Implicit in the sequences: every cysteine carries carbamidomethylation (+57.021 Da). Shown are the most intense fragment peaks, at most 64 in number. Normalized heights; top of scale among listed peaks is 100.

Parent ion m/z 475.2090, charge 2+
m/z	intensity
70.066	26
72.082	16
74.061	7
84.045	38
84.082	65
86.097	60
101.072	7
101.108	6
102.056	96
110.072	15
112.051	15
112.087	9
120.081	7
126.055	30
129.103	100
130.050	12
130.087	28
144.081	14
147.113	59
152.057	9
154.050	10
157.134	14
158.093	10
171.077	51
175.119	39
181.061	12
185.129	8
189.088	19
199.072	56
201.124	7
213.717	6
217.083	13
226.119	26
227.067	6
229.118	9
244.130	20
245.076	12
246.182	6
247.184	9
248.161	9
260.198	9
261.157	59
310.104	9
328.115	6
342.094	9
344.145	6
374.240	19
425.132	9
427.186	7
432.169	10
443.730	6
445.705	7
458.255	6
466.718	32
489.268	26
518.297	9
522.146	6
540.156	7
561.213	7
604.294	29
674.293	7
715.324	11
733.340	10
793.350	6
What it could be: {"ESEDDLNK": "99%"}
Elemental formula: C37H60N10O19; Error: -0.2 ppm; Intensity explained: 60%; Backbone bonds with an ion: 6 of 7; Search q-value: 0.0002; From protein: 17S U2 SnRNP complex component HTATSF1 (HTATSF1, O43719); Location: 520-527; Observed mass: 948.403 Da; Order not shown by the fragments: E1-S2
Peak identities: y1-H2O at 129.103 | a1 at 102.056 | imm. K-NH3 at 84.082 | imm. L/I at 86.097 | y1 at 147.113 | y2 at 261.157 | b2-H2O at 199.072 | imm. E-H2O at 84.045 | y5 at 604.294 | y1-NH3 at 130.087 | y4 at 489.268 | y2-NH3 at 244.130 | y3 at 374.240 | a2 at 189.088 | b2 at 217.083 | int. ED at 245.076 | y6-H2O at 715.324 | y6 at 733.340 | int. DL at 229.118 | int. DL-CO at 201.124 | b3-H2O at 328.115 | int. ED-H2O at 227.067 | imm. K at 101.108 | int. DDL at 344.145
Likely also present: RCDELTR/2 at m/z 475.23, with y1 at 175.119 | b3 at 432.169 | y4 at 518.297 | b4 at 561.213 | b5 at 674.293 | y6 at 793.350

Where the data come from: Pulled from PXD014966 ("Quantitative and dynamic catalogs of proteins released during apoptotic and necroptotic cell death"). The sample was prepared from Homo sapiens. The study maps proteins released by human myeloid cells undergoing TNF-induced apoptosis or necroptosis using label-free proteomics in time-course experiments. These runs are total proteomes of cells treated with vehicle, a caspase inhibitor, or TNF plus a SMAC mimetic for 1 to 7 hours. The peptides come from proteins digested with trypsin. Precursor fragmentation: HCD.